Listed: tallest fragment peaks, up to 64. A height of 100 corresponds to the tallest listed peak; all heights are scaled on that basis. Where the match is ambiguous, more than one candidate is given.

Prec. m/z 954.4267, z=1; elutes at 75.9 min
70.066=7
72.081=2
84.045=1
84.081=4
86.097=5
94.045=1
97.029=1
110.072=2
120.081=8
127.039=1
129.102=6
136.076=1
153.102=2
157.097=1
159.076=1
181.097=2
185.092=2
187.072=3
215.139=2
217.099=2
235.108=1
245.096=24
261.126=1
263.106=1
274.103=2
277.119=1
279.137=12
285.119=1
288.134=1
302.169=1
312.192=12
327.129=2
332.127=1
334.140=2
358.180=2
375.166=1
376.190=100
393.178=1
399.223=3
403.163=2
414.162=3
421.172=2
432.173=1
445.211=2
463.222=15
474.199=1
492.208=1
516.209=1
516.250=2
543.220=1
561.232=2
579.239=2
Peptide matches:
1. GEFSASPM[Oxidation]L, 0.99
Elemental formula: C41H63N9O15S
Precursor mass error: +3.1 ppm
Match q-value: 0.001
Measured neutral mass: 953.419 Da
Order not fixed by the main ion series: G1-E2, M8-L9
Fragment matches:
- 279.137: y2 +M[Oxidation]L
- 376.190: y3 +P
- 463.222: y4 +S
- 187.072: b2 +GE
- 334.140: b3 +F
- 421.172: b4 +S
- 492.208: b5 +A
- 579.239: b6 +S
- 215.139: y2-CH4SO
- 261.126: y2-H2O
- 312.192: y3-CH4SO
- 358.180: y3-H2O
- 399.223: y4-CH4SO
- 445.211: y4-H2O
- 516.250: y5-H2O
- 403.163: b4-H2O
- 474.199: b5-H2O
- 561.232: b6-H2O
- 159.076: a2
- 393.178: a4
- 157.097: internal-SP-CO
- 185.092: internal-SP
- 217.099: internal-PM[Oxidation]-CO
- 235.108: internal-FS
- 245.096: internal-PM[Oxidation]
- 277.119: internal-EF
- 332.127: internal-SPM[Oxidation]
- 70.066: imm. P
- 84.045: imm. E-H2O
- 86.097: imm. L/I
- 120.081: imm. F

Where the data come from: The sample was sourced from Homo sapiens. The sample: strain: HAP1; material: cultured cells; extract: HLA class I immunopeptides (W6/32 immunoprecipitation). The samples were not digested with a protease. MS/MS on Q Exactive HF, fragmentation by HCD.